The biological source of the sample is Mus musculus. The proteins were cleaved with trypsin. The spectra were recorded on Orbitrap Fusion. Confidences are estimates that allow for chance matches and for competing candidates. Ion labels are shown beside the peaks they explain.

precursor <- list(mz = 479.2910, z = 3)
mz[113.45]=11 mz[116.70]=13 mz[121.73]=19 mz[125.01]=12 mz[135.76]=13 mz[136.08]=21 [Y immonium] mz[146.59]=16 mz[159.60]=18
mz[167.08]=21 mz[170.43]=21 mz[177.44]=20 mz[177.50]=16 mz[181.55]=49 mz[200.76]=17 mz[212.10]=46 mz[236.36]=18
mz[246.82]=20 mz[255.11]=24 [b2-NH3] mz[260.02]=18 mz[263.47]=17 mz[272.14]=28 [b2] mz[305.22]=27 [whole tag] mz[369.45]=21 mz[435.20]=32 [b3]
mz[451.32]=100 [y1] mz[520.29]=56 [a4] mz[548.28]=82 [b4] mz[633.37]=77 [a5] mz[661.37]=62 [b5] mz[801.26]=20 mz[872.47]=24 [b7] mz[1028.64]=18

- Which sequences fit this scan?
  DRYLIPNIK[TMTpro]
How sure: very high, 99%
Competing matches: none

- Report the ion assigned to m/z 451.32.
  m/z 451.32 represents y1, namely the last residue (K), charge 1+.

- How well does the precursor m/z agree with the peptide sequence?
  Expected m/z 479.2913; deviation -0.5 ppm.